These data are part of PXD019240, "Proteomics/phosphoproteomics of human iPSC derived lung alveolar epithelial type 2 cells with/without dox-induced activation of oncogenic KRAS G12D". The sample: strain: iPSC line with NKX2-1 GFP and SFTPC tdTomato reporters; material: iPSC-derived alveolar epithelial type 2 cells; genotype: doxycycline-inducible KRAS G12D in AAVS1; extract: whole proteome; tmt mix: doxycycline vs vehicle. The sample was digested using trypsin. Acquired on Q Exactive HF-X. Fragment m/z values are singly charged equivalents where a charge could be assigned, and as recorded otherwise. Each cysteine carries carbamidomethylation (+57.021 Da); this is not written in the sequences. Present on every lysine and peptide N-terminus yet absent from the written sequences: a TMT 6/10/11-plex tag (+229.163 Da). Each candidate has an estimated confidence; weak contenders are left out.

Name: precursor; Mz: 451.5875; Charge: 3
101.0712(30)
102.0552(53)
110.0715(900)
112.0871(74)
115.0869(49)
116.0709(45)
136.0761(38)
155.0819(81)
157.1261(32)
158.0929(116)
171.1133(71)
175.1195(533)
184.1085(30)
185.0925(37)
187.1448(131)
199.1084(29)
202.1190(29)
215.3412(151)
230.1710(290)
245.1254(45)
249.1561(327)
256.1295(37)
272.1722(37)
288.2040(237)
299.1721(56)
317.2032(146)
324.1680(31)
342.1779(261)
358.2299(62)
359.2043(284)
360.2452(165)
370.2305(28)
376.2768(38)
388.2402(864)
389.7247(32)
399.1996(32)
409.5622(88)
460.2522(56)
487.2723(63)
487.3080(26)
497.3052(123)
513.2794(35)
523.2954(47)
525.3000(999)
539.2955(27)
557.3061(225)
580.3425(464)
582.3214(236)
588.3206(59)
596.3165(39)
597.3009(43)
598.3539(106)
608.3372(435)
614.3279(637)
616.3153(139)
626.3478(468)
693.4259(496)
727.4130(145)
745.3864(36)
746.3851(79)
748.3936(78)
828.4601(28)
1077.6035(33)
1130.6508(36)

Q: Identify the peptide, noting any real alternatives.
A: SAHTLGPTPSR, probability 99%

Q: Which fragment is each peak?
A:
525.3000 b3
110.0715 imm H
388.2402 b2
614.3279 y6
175.1195 y1
626.3478 b4
608.3372 b4-H2O
230.1710 intact tag
359.2043 y3
342.1779 y3-NH3
557.3061 y5
360.2452 a2
317.2032 b1
727.4130 y7
497.3052 a3
158.0929 y1-NH3
598.3539 a4
155.0819 internal GP
112.0871 imm R-NH3
171.1133 internal LG
460.2522 y4
245.1254 y2-NH3
597.3009 y6-NH3
596.3165 y6-H2O
185.0925 internal PS
256.1295 internal GPT
389.7247 b6-H2O++
199.1084 internal PT
370.2305 b2-H2O
828.4601 y8
539.2955 y5-H2O

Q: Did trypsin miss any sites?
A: No.